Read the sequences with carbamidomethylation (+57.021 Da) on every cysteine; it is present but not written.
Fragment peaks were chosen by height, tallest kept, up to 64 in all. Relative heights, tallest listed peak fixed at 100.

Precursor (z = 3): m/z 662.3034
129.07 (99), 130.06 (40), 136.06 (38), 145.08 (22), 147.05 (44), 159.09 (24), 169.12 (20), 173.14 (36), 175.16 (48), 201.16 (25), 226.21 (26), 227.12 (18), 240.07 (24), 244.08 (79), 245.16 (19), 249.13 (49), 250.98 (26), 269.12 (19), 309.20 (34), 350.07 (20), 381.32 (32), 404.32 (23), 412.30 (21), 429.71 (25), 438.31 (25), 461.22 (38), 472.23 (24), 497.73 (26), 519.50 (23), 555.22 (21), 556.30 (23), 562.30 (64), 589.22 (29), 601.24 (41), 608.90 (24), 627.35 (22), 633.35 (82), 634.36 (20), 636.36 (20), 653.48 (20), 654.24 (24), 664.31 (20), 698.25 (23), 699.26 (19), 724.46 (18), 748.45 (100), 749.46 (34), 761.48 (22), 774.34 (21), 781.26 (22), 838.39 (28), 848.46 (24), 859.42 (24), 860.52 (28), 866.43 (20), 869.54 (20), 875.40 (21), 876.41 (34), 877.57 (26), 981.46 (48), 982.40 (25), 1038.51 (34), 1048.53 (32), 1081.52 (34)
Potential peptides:
1. AEDREPPADGAQDATGTQR: 99%
Mods: none; Chemical formula: C78H125N27O34; Theoretical neutral mass: 1983.8882 Da; Intensity explained: 40%; Backbone bonds with an ion: 14 of 18; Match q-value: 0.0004; Observed mass: 1983.888 Da; Order taken from the database: A1-E2, D3-R4, P7-A8, T17-Q18
Matched peaks:
- a2, 173.14
- y1, 175.16
- b2, 201.16
- y3, 404.32
- y4, 461.22
- b4, 472.23
- b11++, 555.22
- y5, 562.30
- b5, 601.24
- y6, 633.35
- y6 iso1, 634.36
- b6, 698.25
- y7, 748.45
- y7 iso1, 749.46
- a8, 838.39
- b8-H2O, 848.46
- y8-NH3, 859.42
- b8, 866.43
- y8, 876.41
- b9, 981.46
- b9 iso1, 982.40
- b10, 1038.51

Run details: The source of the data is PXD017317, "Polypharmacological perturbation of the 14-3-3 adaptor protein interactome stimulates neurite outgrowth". Sample organism: Rattus norvegicus. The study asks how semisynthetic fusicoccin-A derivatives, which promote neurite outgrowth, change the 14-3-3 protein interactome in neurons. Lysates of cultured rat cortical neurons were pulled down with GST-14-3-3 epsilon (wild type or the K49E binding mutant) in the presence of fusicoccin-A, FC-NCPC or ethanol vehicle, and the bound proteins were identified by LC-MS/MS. The sample: material: cortical neuron lysate; time: 7 days in vitro; extract: GST-14-3-3 epsilon pull-down. Enzyme: trypsin. Source instrument: Orbitrap Fusion. Low-resolution MS/MS; allow 0.5 m/z on fragment masses.